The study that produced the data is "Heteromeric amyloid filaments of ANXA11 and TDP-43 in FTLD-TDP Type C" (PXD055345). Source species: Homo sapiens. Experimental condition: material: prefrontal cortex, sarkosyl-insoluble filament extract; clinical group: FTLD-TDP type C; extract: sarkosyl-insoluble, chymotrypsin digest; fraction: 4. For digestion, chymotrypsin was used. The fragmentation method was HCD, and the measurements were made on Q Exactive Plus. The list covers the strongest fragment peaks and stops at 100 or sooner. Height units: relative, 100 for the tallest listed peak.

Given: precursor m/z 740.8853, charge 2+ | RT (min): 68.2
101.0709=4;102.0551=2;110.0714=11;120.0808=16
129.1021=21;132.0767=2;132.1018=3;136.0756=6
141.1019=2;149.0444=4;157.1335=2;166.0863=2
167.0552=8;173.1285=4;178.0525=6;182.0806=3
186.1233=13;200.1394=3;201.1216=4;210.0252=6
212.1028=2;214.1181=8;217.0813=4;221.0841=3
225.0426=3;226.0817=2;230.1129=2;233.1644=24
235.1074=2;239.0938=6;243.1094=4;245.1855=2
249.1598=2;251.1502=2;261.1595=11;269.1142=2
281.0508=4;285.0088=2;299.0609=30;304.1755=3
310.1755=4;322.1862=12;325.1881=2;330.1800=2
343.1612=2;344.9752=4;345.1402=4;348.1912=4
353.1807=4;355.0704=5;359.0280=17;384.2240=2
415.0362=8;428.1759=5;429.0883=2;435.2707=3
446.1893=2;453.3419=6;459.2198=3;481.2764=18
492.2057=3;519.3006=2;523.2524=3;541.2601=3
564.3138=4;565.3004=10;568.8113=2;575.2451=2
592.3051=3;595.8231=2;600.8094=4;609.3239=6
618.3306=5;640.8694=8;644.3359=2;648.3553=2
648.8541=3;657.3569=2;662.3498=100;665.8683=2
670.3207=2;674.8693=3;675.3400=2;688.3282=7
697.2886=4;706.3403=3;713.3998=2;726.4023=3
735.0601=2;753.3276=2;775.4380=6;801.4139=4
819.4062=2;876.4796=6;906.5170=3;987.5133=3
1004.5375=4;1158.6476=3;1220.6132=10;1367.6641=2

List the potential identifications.
1. IFSEQTIPPSAKY (prob. 0.99)

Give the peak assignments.
- 182.0806: y1+
- 310.1755: y2+
- 565.3004: y5+
- 662.3498: y6+
- 775.4380: y7+
- 876.4796: y8+
- 1004.5375: y9+
- 1220.6132: y11+
- 261.1595: b2+
- 348.1912: b3+
- 706.3403: b6+
- 644.3359: y6-H2O+
- 987.5133: y9-NH3+
- 675.3400: y12-H2O++
- 330.1800: b3-H2O+
- 459.2198: b4-H2O+
- 688.3282: b6-H2O+
- 801.4139: b7-H2O+
- 233.1644: a2+
- 345.1402: int(SEQ)
- 353.1807: int(PPSA)
- 384.2240: int(PSAK)
- 446.1893: int(SEQT)
- 481.2764: int(PPSAK)
- 492.2057: int(FSEQ)
- 101.0709: imm Q
- 102.0551: imm E
- 120.0808: imm F
- 136.0756: imm Y

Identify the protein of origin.
Isocitrate dehydrogenase [NAD] subunit gamma, mitochondrial (IDH3G, P51553), residues 39 to 51.

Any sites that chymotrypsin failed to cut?
n = 1; after F2.

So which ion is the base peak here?
The ion at m/z 662.3498 is y6+, corresponding to the last 6 residues (PPSAKY), charge 1+.

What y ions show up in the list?
y1, y2, y5, y6, y7, y8, y9 and y11.